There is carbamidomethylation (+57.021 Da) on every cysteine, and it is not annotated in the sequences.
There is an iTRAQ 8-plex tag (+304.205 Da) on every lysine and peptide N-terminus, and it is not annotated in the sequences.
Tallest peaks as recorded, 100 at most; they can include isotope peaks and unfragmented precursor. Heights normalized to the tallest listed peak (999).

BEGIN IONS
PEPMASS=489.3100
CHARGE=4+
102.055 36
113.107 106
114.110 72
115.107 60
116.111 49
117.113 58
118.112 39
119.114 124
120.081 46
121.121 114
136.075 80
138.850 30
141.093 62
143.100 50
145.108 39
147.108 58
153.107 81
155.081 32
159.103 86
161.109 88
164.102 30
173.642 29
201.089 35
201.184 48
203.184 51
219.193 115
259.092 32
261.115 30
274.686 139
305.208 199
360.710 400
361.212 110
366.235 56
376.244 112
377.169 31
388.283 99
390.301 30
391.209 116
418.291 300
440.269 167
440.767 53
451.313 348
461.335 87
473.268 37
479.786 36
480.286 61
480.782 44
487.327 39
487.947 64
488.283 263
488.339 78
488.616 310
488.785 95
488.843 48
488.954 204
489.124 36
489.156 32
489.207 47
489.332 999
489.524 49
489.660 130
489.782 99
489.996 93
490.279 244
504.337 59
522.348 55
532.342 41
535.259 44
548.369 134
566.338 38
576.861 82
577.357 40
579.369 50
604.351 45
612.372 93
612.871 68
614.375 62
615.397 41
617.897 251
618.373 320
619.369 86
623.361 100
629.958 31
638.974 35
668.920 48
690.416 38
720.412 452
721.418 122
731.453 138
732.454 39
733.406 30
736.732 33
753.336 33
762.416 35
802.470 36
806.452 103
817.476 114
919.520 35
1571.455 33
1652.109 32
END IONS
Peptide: IAEIAKPGDK
Reliability: firm
Also possible: none
Modified residues: only the fixed ones; Calculated mass: 1953.2027 Da; Share of listed intensity explained: 40%; Backbone bonds with an ion: 8 of 9; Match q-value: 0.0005; Neutral mass: 1953.211 Da
Annotated peaks: 102.055 [imm E] | 113.107 [tag reporter] | 114.110 [tag reporter] | 115.107 [tag reporter] | 116.111 [tag reporter] | 117.113 [tag reporter] | 118.112 [tag reporter] | 119.114 [tag reporter] | 121.121 [tag reporter] | 155.081 [int(PG)] | 305.208 [intact tag] | 360.710 [y4++] | 361.212 [y4++ 13C] | 390.301 [a1] | 418.291 [b1] | 451.313 [y1] | 461.335 [a2] | 504.337 [int(AK)] | 566.338 [y2] | 576.861 [y5++] | 612.372 [y6++] | 612.871 [y6++ 13C] | 617.897 [b6++] | 618.373 [b3] | 623.361 [y3] | 668.920 [y7++] | 720.412 [y4] | 721.418 [y4 13C] | 731.453 [b4] | 732.454 [b4 13C]

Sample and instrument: The sample analysed here came from Phaeodactylum tricornutum. The sample: material: cells. enzyme=trypsin. The mass spectrometer used for acquisition was LTQ Orbitrap Velos.